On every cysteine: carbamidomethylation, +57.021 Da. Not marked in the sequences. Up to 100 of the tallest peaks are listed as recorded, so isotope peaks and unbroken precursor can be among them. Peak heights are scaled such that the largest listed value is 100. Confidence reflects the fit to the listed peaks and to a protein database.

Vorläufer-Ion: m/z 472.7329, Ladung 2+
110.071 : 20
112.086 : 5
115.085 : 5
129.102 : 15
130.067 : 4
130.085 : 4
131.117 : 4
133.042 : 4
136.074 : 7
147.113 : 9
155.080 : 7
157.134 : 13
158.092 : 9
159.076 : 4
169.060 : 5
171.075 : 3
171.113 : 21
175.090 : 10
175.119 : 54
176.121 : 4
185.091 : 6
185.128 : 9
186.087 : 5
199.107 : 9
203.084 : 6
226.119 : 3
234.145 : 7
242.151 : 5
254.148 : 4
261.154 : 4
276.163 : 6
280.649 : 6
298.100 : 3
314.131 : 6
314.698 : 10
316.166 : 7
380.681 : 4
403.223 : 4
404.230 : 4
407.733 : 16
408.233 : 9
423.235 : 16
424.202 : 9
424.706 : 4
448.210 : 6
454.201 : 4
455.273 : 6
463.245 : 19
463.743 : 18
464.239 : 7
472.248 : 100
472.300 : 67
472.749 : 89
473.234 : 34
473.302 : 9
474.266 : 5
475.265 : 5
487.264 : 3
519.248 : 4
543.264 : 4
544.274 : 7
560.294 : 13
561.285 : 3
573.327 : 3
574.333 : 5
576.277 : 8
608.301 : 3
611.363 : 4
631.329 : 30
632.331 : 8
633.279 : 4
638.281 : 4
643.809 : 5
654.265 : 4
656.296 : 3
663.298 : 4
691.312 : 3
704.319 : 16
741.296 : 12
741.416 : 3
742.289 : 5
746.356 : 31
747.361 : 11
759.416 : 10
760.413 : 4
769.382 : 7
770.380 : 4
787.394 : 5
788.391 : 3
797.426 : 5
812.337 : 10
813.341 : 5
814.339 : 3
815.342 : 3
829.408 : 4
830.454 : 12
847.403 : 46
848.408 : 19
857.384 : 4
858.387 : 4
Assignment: PTDAHFTR
Posterior probability: 99%
Next best: none close
Elemental formula: C41H61N13O13
Error: +0.1 ppm
Bonds covered: 7 of 7
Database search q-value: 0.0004
From protein: Scaffold attachment factor B (SAFB, A0AAF6DM79)
Taxon: Bos taurus
Fragment annotation:
  175.119 y1
  276.163 y2
  423.235 y3
  560.294 y4
  280.649 y4++
  631.329 y5
  316.166 y5++
  746.356 y6
  847.403 y7
  424.202 y7++
  199.107 b2
  314.131 b3
  158.092 y1-NH3
  543.264 y4-NH3
  171.113 a2
  110.071 H immonium
  112.086 R-NH3 immonium
  176.121 y1 isotope
  424.706 y7++ isotope
  632.331 y5 isotope
  747.361 y6 isotope
  848.408 y7 isotope

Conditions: Organism of origin: Bos taurus. Experimental condition: strain: Holstein; material: rumen epithelium. Digestion enzyme: trypsin. Recorded with HCD fragmentation (instrument: Q Exactive HF).